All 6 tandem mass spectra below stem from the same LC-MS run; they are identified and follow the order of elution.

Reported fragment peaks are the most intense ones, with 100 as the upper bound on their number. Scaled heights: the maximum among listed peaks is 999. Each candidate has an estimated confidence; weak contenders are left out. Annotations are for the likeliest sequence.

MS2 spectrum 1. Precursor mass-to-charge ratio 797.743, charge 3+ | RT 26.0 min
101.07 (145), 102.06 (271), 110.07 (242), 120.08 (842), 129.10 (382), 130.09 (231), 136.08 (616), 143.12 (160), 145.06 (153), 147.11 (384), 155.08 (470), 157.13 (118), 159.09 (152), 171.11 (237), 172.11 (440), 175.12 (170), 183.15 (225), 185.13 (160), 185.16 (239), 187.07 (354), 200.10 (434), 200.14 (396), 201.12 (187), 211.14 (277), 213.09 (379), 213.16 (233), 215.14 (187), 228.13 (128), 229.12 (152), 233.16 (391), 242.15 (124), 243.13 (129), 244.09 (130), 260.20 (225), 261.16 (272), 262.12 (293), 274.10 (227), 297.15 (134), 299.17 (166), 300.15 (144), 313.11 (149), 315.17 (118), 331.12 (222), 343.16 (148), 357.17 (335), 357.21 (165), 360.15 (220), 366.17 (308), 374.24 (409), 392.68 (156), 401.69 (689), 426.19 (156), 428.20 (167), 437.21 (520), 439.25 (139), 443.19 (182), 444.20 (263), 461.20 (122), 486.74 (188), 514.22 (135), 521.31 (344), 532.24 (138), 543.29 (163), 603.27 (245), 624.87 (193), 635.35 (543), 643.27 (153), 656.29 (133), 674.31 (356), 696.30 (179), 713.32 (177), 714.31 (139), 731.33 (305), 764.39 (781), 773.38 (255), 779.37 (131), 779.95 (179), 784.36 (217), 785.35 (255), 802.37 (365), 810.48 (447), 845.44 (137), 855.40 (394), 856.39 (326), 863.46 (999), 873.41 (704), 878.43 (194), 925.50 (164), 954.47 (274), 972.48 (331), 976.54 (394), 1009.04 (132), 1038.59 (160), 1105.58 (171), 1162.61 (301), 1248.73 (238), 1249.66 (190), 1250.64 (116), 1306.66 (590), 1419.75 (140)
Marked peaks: 147.11: y1+ +K | 260.20: y2+ +L | 374.24: y3+ +N | 521.31: y4+ +F | 261.16: y4++ | 635.35: y5+ +N | 764.39: y6+ +E | 863.46: y7+ +V | 976.54: y8+ +I | 1105.58: y9+ +E | 1162.61: y10+ +G | 1306.66: y12+ +GS | 1419.75: y13+ +L | 200.10: b2+ +QA | 297.15: b3+ +P | 731.33: b7+ | 802.37: b8+ +A | 873.41: b9+ +A | 972.48: b10+ +V | 129.10: y1-H2O+ | 130.09: y1-NH3+ | 357.21: y3-NH3+ | 643.27: b6-NH3+ | 713.32: b7-H2O+ | 714.31: b7-NH3+ | 784.36: b8-H2O+ | 785.35: b8-NH3+ | 855.40: b9-H2O+ | 954.47: b10-H2O+ | 101.07: a1+ | 172.11: a2+ | 143.12: int. AV-CO | 145.06: int. GS | 171.11: int. AV | 185.16: int. VL-CO | 187.07: int. GE | 200.14: int. NL-CO | 201.12: int. VE-CO | 213.09: int. PD | 213.16: int. VL | 215.14: int. EI-CO | 228.13: int. NL | 229.12: int. VE | 242.15: int. AAV | 243.13: int. EI | 244.09: int. EN | 262.12: int. NF | 274.10: int. SGE | 300.15: int. GEI | 315.17: int. TAAA | 331.12: int. GSGE | 343.16: int. VEN | 360.15: int. PDF | 461.20: int. PDFT | 532.24: int. PDFTA | 603.27: int. PDFTAA | 102.06: immonium E | 120.08: immonium F
Interpretation: QAPDFTAAAVLGSGEIVENFNLK
Estimated confidence: 0.99
Close rivals: none in contention
Modified residues: none

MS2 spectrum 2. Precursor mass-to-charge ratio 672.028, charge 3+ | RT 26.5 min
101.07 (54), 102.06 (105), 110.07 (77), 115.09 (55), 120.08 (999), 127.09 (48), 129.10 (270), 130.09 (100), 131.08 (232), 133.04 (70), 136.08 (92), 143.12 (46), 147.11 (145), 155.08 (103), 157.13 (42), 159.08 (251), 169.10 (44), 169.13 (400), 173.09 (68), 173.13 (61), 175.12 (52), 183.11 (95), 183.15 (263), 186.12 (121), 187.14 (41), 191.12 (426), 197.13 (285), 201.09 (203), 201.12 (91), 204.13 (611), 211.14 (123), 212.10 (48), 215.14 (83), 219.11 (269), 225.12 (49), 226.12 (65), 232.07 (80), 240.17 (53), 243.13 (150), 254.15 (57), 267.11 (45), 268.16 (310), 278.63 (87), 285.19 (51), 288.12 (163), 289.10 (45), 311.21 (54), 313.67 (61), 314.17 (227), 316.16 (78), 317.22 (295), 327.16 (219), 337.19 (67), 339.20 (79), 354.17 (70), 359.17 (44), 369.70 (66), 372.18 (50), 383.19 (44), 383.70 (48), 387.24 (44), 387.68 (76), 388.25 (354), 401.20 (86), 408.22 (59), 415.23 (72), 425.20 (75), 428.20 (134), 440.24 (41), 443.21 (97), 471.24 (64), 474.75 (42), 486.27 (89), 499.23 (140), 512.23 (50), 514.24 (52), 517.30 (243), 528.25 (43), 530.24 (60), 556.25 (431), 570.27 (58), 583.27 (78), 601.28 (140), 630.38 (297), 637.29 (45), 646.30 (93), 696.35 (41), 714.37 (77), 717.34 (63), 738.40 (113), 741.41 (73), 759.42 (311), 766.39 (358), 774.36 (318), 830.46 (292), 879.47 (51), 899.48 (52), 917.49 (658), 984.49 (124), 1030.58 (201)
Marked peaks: 147.11: y1+ +K | 204.13: y2+ +G | 317.22: y3+ +L | 388.25: y4+ +A | 517.30: y5+ +E | 630.38: y6+ +L | 759.42: y7+ +E | 830.46: y8+ +A | 917.49: y9+ +S | 1030.58: y10+ +L | 219.11: b2+ +FA | 316.16: b3+ +P | 415.23: b4+ +V | 486.27: b5+ +A | 646.30: b6+ +C[+57.0215] | 717.34: b7+ +A | 774.36: b8+ +G | 984.49: b10+ +PL | 129.10: y1-H2O+ | 130.09: y1-NH3+ | 186.12: y2-H2O+ | 741.41: y7-H2O+ | 899.48: y9-H2O+ | 191.12: a2+ | 387.24: a4+ | 127.09: int. GP-CO | 131.08: int. SA-CO | 155.08: int. GP | 159.08: int. SA | 169.10: int. AP | 169.13: int. PV-CO | 173.09: int. AE-CO | 173.13: int. LS-CO | 183.11: int. LS-H2O | 183.15: int. PL-CO | 197.13: int. PV | 201.09: int. AE | 201.12: int. LS | 211.14: int. PL | 215.14: int. EL-CO | 225.12: int. EL-H2O | 226.12: int. AGP | 232.07: int. AC[+57.0215] | 243.13: int. EL | 268.16: int. APV | 288.12: int. SAE | 289.10: int. C[+57.0215]AG | 314.17: int. AEL | 339.20: int. APVA | 354.17: int. ELE-H2O | 372.18: int. ELE | 401.20: int. LSAE | 428.20: int. PVAC[+57.0215] | 443.21: int. AELE | 556.25: int. PVAC[+57.0215]AG | 102.06: immonium E | 120.08: immonium F | 133.04: immonium C(cam)
Interpretation: FAPVAC[+57.0215]AGPLLSAELEALGK
Estimated confidence: 0.99
Close rivals: none in contention
Modified residues: carbamidomethylation on C6

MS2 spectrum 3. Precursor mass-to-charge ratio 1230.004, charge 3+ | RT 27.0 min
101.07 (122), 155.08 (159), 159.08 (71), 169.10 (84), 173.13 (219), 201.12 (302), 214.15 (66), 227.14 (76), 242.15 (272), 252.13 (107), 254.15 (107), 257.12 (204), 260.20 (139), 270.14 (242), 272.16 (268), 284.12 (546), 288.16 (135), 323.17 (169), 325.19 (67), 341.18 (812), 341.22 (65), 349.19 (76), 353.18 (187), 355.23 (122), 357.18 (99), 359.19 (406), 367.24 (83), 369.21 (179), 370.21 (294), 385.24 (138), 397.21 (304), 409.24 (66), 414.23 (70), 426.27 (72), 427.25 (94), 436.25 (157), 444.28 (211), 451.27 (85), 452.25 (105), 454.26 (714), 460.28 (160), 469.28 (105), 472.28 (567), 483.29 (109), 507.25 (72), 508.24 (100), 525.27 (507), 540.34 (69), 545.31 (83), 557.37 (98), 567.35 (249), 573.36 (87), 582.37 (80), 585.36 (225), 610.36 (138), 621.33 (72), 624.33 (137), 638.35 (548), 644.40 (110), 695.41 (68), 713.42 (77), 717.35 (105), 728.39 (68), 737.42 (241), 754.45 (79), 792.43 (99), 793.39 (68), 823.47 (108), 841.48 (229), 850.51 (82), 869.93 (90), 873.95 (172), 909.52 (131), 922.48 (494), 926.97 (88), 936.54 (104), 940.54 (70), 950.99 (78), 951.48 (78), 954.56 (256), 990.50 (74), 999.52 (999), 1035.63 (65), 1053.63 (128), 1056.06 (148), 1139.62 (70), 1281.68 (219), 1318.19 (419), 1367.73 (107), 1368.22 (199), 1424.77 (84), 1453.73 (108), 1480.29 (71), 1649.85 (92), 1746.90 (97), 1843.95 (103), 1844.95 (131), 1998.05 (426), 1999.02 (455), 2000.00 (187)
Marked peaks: 260.20: y2+ +LK | 460.28: y4+ +AE | 573.36: y5+ +L | 644.40: y6+ +A | 909.52: y8+ +HQ | 1281.68: y12+ | 1453.73: y14+ +GD | 1649.85: y16+ +PV | 1746.90: y17+ +P | 873.95: y17++ | 1843.95: y18+ +P | 922.48: y18++ | 950.99: y19++ +G | 1998.05: y20+ +P | 999.52: y20++ | 1056.06: y21++ +L | 1318.19: y26++ | 1367.73: y27++ +V | 201.12: b2+ +SL | 288.16: b3+ +S | 359.19: b4+ +A | 472.28: b5+ +L | 585.36: b6+ +I | 713.42: b7+ +Q | 841.48: b8+ +Q | 954.56: b9+ +I | 1053.63: b10+ +V | 754.45: y7-H2O+ | 990.50: y20-H2O++ | 270.14: b3-H2O+ | 341.18: b4-H2O+ | 454.26: b5-H2O+ | 567.35: b6-H2O+ | 695.41: b7-H2O+ | 823.47: b8-H2O+ | 936.54: b9-H2O+ | 1035.63: b10-H2O+ | 173.13: a2+ | 444.28: a5+ | 557.37: a6+ | 155.08: int. PG | 159.08: int. SA | 169.10: int. PA | 214.15: int. IQ-CO | 242.15: int. IQ | 252.13: int. PGP | 254.15: int. PVG | 257.12: int. QQ | 272.16: int. LSA | 284.12: int. PAD | 341.22: int. QIV | 349.19: int. PGPP | 355.23: int. LIQ | 357.18: int. DIQ | 370.21: int. IQQ | 385.24: int. LSAL | 397.21: int. PADI | 426.27: int. ALIQ | 427.25: int. LAEL | 483.29: int. LIQQ | 525.27: int. PADIQ | 545.31: int. PGPPPV | 638.35: int. PADIQL | 101.07: immonium Q | 1368.22: y27++ iso1 | 1844.95: y18+ iso1
Interpretation: SLSALIQQIVPADIQLPGPPPVGDAATEHQALAELK
Estimated confidence: 0.99
Close rivals: none in contention
Modified residues: none

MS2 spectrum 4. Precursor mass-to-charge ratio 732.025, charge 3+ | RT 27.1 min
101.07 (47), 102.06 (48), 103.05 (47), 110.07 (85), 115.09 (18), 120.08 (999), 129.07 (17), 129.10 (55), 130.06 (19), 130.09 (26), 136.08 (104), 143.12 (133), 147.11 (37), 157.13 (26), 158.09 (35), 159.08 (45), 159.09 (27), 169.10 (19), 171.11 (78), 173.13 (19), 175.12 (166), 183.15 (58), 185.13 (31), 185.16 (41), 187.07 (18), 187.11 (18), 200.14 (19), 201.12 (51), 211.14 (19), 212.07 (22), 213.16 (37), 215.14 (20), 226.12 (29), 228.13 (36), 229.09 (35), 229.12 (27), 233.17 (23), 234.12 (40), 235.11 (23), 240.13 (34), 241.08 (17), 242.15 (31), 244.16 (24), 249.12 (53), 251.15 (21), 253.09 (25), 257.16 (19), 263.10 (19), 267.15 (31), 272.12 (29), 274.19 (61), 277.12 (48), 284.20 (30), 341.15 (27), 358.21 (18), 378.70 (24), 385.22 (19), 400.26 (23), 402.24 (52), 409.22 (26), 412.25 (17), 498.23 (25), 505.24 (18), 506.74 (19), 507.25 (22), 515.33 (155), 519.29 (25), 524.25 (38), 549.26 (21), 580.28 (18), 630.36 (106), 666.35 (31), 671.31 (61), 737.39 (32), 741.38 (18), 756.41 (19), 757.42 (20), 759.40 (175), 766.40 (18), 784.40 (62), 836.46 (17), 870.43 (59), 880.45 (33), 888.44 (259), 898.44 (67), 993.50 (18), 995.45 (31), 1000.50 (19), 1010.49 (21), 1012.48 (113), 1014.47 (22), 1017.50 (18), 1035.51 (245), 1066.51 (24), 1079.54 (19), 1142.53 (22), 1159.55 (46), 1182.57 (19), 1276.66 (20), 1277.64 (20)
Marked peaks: 175.12: y1+ +R | 274.19: y2+ +V | 402.24: y3+ +Q | 515.33: y4+ +L | 630.36: y5+ +D | 759.40: y6+ +E | 888.44: y7+ +E | 1035.51: y8+ +F | 1182.57: y9+ +F | 159.08: b2+ +GT | 409.22: b4+ +LH | 524.25: b5+ +D | 671.31: b6+ +F | 784.40: b7+ +L | 898.44: b8+ +N | 1012.48: b9+ +N | 506.74: b9++ | 1159.55: b10+ +F | 580.28: b10++ | 158.09: y1-NH3+ | 257.16: y2-NH3+ | 385.22: y3-NH3+ | 870.43: y7-H2O+ | 1017.50: y8-H2O+ | 995.45: b9-NH3+ | 498.23: b9-NH3++ | 1142.53: b10-NH3+ | 244.16: a3+ | 756.41: a7+ | 200.14: int. LN-CO | 201.12: int. DL-CO | 215.14: int. TL | 228.13: int. LN | 229.09: int. NN | 229.12: int. DL | 235.11: int. DF-CO | 242.15: int. LQ | 249.12: int. FE-CO | 251.15: int. LH | 253.09: int. HD | 263.10: int. DF | 277.12: int. FE | 101.07: immonium Q | 102.06: immonium E | 110.07: immonium H | 120.08: immonium F | 507.25: b9++ iso1
Interpretation: GTLHDFLNNFFEEDLQVR
Estimated confidence: 0.99
Close rivals: none in contention
Modified residues: none

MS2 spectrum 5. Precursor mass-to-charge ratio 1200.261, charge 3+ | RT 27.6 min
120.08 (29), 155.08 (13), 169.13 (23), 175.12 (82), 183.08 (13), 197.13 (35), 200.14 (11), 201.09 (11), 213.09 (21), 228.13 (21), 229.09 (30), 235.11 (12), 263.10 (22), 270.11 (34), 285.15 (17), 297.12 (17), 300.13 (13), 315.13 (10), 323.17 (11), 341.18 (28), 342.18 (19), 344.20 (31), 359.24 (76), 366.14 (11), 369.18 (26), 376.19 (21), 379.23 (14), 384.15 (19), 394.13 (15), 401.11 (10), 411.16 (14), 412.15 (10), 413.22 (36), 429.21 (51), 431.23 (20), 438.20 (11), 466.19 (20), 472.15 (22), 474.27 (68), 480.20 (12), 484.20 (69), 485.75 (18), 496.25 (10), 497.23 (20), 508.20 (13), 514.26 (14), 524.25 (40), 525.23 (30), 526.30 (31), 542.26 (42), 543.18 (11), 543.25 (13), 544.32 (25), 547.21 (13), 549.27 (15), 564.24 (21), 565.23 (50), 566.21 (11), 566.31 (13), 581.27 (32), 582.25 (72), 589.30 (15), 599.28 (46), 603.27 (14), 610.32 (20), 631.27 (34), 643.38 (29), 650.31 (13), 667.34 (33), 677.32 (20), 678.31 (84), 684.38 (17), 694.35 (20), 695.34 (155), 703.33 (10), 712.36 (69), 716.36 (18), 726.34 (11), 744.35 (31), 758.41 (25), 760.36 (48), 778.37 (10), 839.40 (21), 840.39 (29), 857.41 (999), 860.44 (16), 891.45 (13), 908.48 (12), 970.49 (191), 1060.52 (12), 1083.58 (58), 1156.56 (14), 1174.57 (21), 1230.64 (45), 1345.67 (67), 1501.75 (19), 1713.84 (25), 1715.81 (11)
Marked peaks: 175.12: y1+ +R | 359.24: y3+ +AI | 474.27: y4+ +D | 589.30: y5+ +D | 703.33: y6+ +N | 760.36: y7+ +G | 857.41: y8+ +P | 970.49: y9+ +I | 485.75: y9++ | 1083.58: y10+ +I | 1230.64: y11+ +F | 1345.67: y12+ +D | 1501.75: y14+ +GV | 1713.84: y16+ +PD | 201.09: b2+ +EA | 315.13: b3+ +N | 542.26: b5+ +NL | 599.28: b6+ +G | 712.36: b7+ +I | 908.48: b9+ +PV | 839.40: y8-H2O+ | 840.39: y8-NH3+ | 183.08: b2-H2O+ | 297.12: b3-H2O+ | 411.16: b4-H2O+ | 412.15: b4-NH3+ | 524.25: b5-H2O+ | 525.23: b5-NH3+ | 581.27: b6-H2O+ | 582.25: b6-NH3+ | 694.35: b7-H2O+ | 695.34: b7-NH3+ | 891.45: b9-NH3+ | 514.26: a5+ | 155.08: int. PG | 169.13: int. PV-CO | 197.13: int. PV | 200.14: int. NL-CO | 213.09: int. PD | 228.13: int. NL | 229.09: int. NN | 235.11: int. FS | 263.10: int. DF | 270.11: int. PDG | 285.15: int. NLG | 300.13: int. ANN | 342.18: int. NNL | 344.20: int. PVF | 369.18: int. PDGV | 376.19: int. DFI | 384.15: int. NPDG | 413.22: int. ANNL | 431.23: int. PVFS | 484.20: int. PDGVD | 544.32: int. PVFSI | 631.27: int. PDGVDF | 643.38: int. PVFSIV | 120.08: immonium F
Interpretation: EANNLGIPVFSIVDTNSNPDGVDFIIPGNDDAIR
Estimated confidence: 0.99
Close rivals: none in contention
Modified residues: none

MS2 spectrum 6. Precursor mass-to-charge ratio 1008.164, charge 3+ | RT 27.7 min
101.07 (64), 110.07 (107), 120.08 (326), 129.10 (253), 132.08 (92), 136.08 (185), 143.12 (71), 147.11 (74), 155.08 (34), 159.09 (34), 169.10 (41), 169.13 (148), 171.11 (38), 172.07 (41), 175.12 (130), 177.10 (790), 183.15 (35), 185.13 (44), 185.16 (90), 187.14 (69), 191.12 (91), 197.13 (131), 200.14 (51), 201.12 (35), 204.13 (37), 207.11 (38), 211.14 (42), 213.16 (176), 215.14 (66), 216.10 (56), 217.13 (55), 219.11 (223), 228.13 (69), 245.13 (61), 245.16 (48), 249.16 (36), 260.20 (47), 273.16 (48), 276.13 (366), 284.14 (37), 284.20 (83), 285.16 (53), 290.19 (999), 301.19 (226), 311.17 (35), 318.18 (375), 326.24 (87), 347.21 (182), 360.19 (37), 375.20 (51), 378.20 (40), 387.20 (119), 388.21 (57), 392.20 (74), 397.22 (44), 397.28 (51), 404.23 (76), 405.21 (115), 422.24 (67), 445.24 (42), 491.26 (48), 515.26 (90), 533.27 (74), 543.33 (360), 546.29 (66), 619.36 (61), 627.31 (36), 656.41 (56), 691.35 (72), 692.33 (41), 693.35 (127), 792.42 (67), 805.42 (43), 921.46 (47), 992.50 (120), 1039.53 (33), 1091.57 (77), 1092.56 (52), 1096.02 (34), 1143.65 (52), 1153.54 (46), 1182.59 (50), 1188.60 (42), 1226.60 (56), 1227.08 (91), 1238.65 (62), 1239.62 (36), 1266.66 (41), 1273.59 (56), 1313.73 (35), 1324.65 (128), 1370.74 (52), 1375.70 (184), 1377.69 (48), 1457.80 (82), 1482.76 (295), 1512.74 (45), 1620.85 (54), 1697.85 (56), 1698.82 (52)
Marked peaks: 175.12: y1+ +R | 619.36: y5+ | 805.42: y7+ +AD | 1375.70: y12+ | 1512.74: y13+ +H | 1096.02: y19++ | 1226.60: y21++ +FN | 1324.65: y23++ +PV | 219.11: b2+ +FA | 276.13: b3+ +G | 375.20: b4+ +V | 191.12: a2+ | 347.21: a4+ | 101.07: immonium Q | 110.07: immonium H | 120.08: immonium F | 136.08: immonium Y
Interpretation: FAGVPVFNGLTDEYHPTQMIADVLTMR
Estimated confidence: 0.90
Close rivals: none in contention
Modified residues: none
Likely interfering peptide: IVLAYSGGLDTSAIIPWLK/2 at m/z 1009.07, with 147.11: y1+ | 213.16: b2+ | 260.20: y2+ | 326.24: b3+ | 397.28: b4+ | 543.33: y4+ | 656.41: y5+ | 1457.80: y14+ | 1620.85: y15+

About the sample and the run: The digestion used trypsin. The mass spectrometer used was Q Exactive HF, with HCD as the fragmentation method.